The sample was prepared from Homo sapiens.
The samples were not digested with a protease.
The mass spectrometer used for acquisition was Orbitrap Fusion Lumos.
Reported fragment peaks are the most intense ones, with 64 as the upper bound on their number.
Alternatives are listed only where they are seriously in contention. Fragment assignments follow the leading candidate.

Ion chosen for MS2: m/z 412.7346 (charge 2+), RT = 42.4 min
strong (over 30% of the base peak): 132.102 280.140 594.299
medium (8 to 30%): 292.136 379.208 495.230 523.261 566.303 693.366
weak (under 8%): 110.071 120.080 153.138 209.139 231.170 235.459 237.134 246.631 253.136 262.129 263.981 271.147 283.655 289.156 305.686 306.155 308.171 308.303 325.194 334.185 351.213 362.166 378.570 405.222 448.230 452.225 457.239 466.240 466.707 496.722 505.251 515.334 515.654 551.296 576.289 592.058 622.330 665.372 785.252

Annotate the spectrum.
* 132.102 = y1
* 231.170 = y2
* 280.140 = b3
* 379.208 = b4
* 466.240 = b5
* 523.261 = b6
* 594.299 = b7
* 693.366 = b8
* 262.129 = b3-H2O
* 448.230 = b5-H2O
* 505.251 = b6-H2O
* 576.289 = b7-H2O
* 351.213 = a4
* 566.303 = a7
* 665.372 = a8
* 209.139 = int HV-CO
* 237.134 = int HV
* 308.171 = int AHV
* 110.071 = imm H

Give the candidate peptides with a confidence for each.
AAHVSGAVL
Confidence: near certain, 99%

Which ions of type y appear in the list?
y1 and y2.

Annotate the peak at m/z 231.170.
The peak at m/z 231.170 belongs to y2, i.e. the last 2 residues (VL), charge 1+.

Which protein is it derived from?
DNA damage-regulated autophagy modulator protein 2 (DRAM2, Q6UX65), residues 119 to 127.

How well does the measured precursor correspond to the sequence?
m/z (calc) = 412.7349; error = -0.7 ppm.